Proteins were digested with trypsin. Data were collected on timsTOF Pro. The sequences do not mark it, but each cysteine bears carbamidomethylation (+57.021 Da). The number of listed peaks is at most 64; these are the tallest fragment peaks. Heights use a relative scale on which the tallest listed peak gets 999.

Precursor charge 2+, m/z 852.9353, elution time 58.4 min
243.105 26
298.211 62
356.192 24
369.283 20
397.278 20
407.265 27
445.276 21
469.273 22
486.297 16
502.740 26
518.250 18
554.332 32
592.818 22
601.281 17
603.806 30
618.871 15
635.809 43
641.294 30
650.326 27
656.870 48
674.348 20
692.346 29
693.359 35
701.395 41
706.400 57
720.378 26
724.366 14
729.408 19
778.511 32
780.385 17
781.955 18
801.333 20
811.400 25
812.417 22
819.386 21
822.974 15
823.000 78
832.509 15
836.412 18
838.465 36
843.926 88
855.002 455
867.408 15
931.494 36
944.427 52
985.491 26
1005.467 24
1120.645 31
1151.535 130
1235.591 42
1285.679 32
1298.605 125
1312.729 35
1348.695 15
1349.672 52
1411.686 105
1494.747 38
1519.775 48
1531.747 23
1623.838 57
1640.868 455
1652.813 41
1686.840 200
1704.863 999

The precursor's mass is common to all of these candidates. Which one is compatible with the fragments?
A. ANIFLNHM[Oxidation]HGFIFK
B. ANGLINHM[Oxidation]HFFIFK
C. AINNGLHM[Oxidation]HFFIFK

ANGLINHM[Oxidation]HFFIFK, candidate B. Count the b and y ions that match: 6 for A, 16 for B and 11 for C.

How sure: 99%
Ions assigned: p at 1704.863 | b10 at 1151.535 | b11 at 1298.605 | b12 at 1411.686 | p-H2O(2+) at 843.926 | y10 at 1349.672 | y12 at 1519.775 | y5 at 701.395 | b13-CH4SO at 1494.747 | y6 at 838.465 | y4 at 554.332 | y10-CH4SO at 1285.679 | b11-NH3(2+) at 641.294 | y3 at 407.265 | b9(2+) at 502.740 | y7 at 985.491 | b3 at 243.105 | b7 at 720.378 | b4 at 356.192 | b5 at 469.273 | b8 at 867.408